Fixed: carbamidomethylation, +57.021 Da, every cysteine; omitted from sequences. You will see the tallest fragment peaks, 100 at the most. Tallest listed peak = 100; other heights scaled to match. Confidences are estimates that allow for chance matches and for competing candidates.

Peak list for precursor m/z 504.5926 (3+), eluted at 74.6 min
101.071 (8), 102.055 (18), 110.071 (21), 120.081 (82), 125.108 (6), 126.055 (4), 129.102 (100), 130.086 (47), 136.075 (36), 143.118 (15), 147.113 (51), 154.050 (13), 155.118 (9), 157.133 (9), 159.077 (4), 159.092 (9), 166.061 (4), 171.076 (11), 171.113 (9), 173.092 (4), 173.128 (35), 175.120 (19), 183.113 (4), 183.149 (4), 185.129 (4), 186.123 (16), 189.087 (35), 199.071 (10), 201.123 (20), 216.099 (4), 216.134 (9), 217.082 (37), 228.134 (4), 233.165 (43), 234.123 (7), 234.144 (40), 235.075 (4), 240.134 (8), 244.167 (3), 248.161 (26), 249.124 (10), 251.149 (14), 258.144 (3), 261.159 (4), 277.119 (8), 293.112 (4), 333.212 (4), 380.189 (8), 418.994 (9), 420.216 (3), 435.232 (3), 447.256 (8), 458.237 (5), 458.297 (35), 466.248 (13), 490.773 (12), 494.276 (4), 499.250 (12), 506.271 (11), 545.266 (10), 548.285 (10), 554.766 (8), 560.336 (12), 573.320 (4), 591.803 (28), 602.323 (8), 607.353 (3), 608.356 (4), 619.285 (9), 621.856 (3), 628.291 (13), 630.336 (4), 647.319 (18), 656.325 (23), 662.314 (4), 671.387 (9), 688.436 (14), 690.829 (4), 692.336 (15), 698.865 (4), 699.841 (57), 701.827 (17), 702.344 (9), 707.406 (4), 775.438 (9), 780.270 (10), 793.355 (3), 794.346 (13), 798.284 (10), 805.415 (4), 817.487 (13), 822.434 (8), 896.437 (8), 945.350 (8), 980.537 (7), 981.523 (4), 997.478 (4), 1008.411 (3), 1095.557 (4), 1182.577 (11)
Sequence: LSESDYEKLNVSK
Confidence: 0.99
Molecular formula: C65H106N16O25
Calculated monoisotopic mass: 1510.7515 Da
Bond coverage: 12 of 12
Protein match: Centromere protein F (CENPF, P49454)
Protein positions: 2079-2091
Species: Homo sapiens
Measured neutral mass: 1510.756 Da
Peak assignments:
m/z 147.113: y1
m/z 234.144: y2
m/z 333.212: y3
m/z 447.256: y4
m/z 560.336: y5
m/z 688.436: y6
m/z 817.487: y7
m/z 980.537: y8
m/z 490.773: y8 2+
m/z 1095.557: y9
m/z 548.285: y9 2+
m/z 591.803: y10 2+
m/z 656.325: y11 2+
m/z 699.841: y12 2+
m/z 201.123: b2
m/z 129.102: y1-H2O
m/z 130.086: y1-NH3
m/z 216.134: y2-H2O
m/z 647.319: y11-H2O 2+
m/z 690.829: y12-H2O 2+
m/z 183.113: b2-H2O
m/z 173.128: a2
m/z 102.055: imm. E
m/z 136.075: imm. Y

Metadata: The sample under study is from Homo sapiens. Sample conditions: strain: primary erythroid progenitor (CFU-E) cells; material: whole cell lysate; clinical group: healthy donor; treatment: unstimulated, growth factor deprived; method: label-free LC-MS/MS, Q Exactive. Proteolysis was carried out with trypsin. Fragmentation type: HCD.